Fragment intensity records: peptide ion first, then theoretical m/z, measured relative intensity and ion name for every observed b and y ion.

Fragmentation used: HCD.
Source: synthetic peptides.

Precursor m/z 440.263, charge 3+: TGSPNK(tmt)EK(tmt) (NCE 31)
- 537.3396	100 = y5²⁺
- 488.8132	47 = y4²⁺
- 431.7917	34 = y3²⁺
- 159.0764	24 = b2
- 376.2757	21 = y1
- 505.3183	19 = y2
- 580.8556	15 = y6²⁺
- 609.3663	12 = y7²⁺
- 246.1084	9 = b3

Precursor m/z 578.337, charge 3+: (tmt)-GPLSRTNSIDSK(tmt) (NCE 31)
- 578.3347	100 = y3
- 635.8513	4 = b10²⁺
- 463.3078	3 = y2
- 376.2757	1 = y1
- 723.9093	1 = y11²⁺
- 691.4188	1 = y4
- 370.7345	1 = b5²⁺
- 287.1917	1 = b1
- 497.3285	1 = b3
- 778.4508	1 = y5
- 993.5414	1 = y7
- 521.7958	1 = b8²⁺
- 618.8409	1 = y9²⁺
- 478.2798	1 = b7²⁺
- 584.3605	1 = b4
- 679.3673	1 = b11²⁺
- 892.4937	1 = y6
- 1270.6953	1 = b10
- 446.7505	1 = y6²⁺
- 497.2744	1 = y7²⁺
- 575.3249	1 = y8²⁺

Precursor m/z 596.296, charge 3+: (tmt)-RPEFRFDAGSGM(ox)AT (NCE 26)
- 589.3194	100 = b7²⁺
- 798.8931	62 = b12²⁺
- 120.0655	53 = y1
- 191.1026	40 = y2
- 834.4117	34 = b13²⁺
- 725.3754	28 = b11²⁺
- 610.2501	24 = y7
- 306.6870	7 = b3²⁺
- 386.2713	6 = b1
- 338.1380	4 = y3
- 458.2717	4 = b5²⁺
- 612.3667	4 = b3
- 624.8380	4 = b8²⁺
- 696.8647	4 = b10²⁺
- 653.3487	3 = b9²⁺
- 193.6393	1 = b1²⁺
- 531.8060	1 = b6²⁺

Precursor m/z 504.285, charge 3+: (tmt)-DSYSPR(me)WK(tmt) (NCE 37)
- 562.3550	100 = y2
- 583.8296	82 = y7²⁺
- 682.3245	75 = b4
- 376.2757	70 = y1
- 595.2925	47 = b3
- 432.2292	35 = b2
- 345.1971	34 = b1
- 475.2507	24 = b6²⁺
- 415.2659	22 = y4²⁺
- 540.3136	8 = y6²⁺
- 458.7820	7 = y5²⁺
- 568.2903	7 = b7²⁺
- 281.6812	3 = y2²⁺

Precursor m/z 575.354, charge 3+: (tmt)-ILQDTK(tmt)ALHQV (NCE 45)
- 579.3683	100 = b6²⁺
- 614.8869	85 = b7²⁺
- 343.2543	58 = b1
- 456.3383	41 = b2
- 699.4238	36 = b4
- 671.4290	21 = b8²⁺
- 584.3969	18 = b3
- 383.2037	10 = y3
- 118.0863	7 = y1
- 246.1448	6 = y2
- 800.4716	6 = b5
- 1157.7294	4 = b6

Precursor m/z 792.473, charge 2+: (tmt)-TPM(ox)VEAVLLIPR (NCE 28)
- 331.2179	100 = b1
- 1253.7286	27 = y11
- 627.3679	22 = y11²⁺
- 272.1717	15 = y2
- 781.5294	14 = y7
- 803.4171	7 = b5
- 175.1190	6 = y1
- 910.5720	5 = y8
- 1009.6404	5 = y9
- 385.2558	4 = y3
- 498.3398	4 = y4
- 611.4239	4 = y5
- 1199.6907	4 = b9
- 1312.7748	4 = b10
- 575.3060	3 = b3
- 674.3745	3 = b4
- 710.4923	2 = y6
- 1086.6067	2 = b8

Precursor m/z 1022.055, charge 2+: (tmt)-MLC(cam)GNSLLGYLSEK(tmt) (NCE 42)
- 361.2107	100 = b1
- 376.2757	54 = y1
- 474.2948	40 = b2
- 892.4218	40 = b6
- 592.3503	38 = y3
- 805.3898	31 = b5
- 1005.5059	21 = b7
- 634.3254	20 = b3
- 925.5192	20 = y6
- 505.3183	19 = y2
- 705.4344	16 = y4
- 691.3469	11 = b4
- 1038.6033	10 = y7
- 1175.6115	10 = b9
- 1118.5900	9 = b8
- 868.4977	7 = y5
- 1151.6874	3 = y8
- 1238.7194	3 = y9
- 1338.6748	3 = b10

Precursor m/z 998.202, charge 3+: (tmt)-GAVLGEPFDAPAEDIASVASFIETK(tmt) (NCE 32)
- 1186.6306	100 = b10
- 756.4453	73 = b6
- 1024.5876	54 = y7
- 953.5505	39 = y6
- 719.4501	37 = y4
- 606.3660	33 = y3
- 1115.5934	27 = b9
- 477.3234	24 = y2
- 866.5185	22 = y5
- 376.2757	21 = y1
- 1210.6881	17 = y9
- 1281.7252	14 = y10
- 570.3813	12 = b4
- 1000.5665	12 = b8
- 1123.6560	9 = y8
- 1598.7899	9 = b14
- 457.2972	8 = b3
- 627.4027	5 = b5
- 1354.7205	5 = b12
- 1483.7631	4 = b13
- 1711.8740	3 = b15
- 1509.8362	2 = y12
- 358.2288	1 = b2
- 853.4981	1 = b7
- 903.9880	1 = y15²⁺
- 1394.8092	1 = y11
- 1638.8788	1 = y13
- 1782.9111	1 = b16

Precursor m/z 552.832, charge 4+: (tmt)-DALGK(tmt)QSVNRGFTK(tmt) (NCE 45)
- 345.1971	100 = b1
- 416.2343	84 = b2
- 376.2757	75 = y1
- 477.3234	64 = y2
- 472.3025	55 = b5²⁺
- 681.4133	47 = y4
- 579.8478	46 = b7²⁺
- 536.3318	39 = b6²⁺
- 529.3184	36 = b3
- 586.3398	22 = b4
- 622.0438	22 = y13³⁺
- 624.3918	20 = y3
- 686.4034	16 = b9²⁺
- 629.3820	12 = b8²⁺
- 569.3325	8 = y8²⁺
- 633.3618	7 = y9²⁺
- 509.9718	6 = b10³⁺
- 560.6701	5 = y11³⁺
- 419.2608	4 = y5²⁺
- 525.8165	3 = y7²⁺
- 598.3647	3 = y12³⁺
- 840.5015	3 = y11²⁺

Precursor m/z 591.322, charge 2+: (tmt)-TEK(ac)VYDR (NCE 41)
- 175.1190	100 = y1
- 630.3660	47 = b3
- 1007.5247	22 = b6
- 729.4344	20 = b4
- 460.2605	15 = b2
- 722.3832	13 = y5
- 331.2179	8 = b1
- 453.2092	7 = y3
- 892.4977	6 = b5
- 851.4258	5 = y6
- 290.1459	4 = y2
- 552.2776	4 = y4

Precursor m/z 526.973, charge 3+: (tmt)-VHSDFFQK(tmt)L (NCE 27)
- 489.3598	100 = y2
- 334.6819	94 = b4²⁺
- 408.2161	91 = b5²⁺
- 617.4184	77 = y3
- 481.7503	34 = b6²⁺
- 545.7796	29 = b7²⁺
- 668.3565	29 = b4
- 764.4868	23 = y4
- 815.4249	23 = b5
- 466.2975	17 = b2
- 233.6524	9 = b2²⁺
- 277.1684	9 = b3²⁺
- 309.2128	9 = y3²⁺
- 382.7470	9 = y4²⁺
- 962.4933	9 = b6
- 329.2386	6 = b1
- 911.5552	6 = y5
- 553.3296	3 = b3

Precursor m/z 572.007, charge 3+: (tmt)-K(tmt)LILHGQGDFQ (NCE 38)
- 463.8438	100 = b4²⁺
- 532.3732	69 = b5²⁺
- 710.9374	69 = b9²⁺
- 147.0764	65 = y1
- 407.3018	62 = b3²⁺
- 560.8840	39 = b6²⁺
- 350.7597	23 = b2²⁺
- 294.1448	19 = y2
- 587.4281	17 = b1
- 813.5963	17 = b3
- 624.9133	15 = b7²⁺
- 926.6803	15 = b4
- 294.2177	14 = b1²⁺
- 653.4240	11 = b8²⁺
- 700.5121	10 = b2
- 784.4717	4 = b10²⁺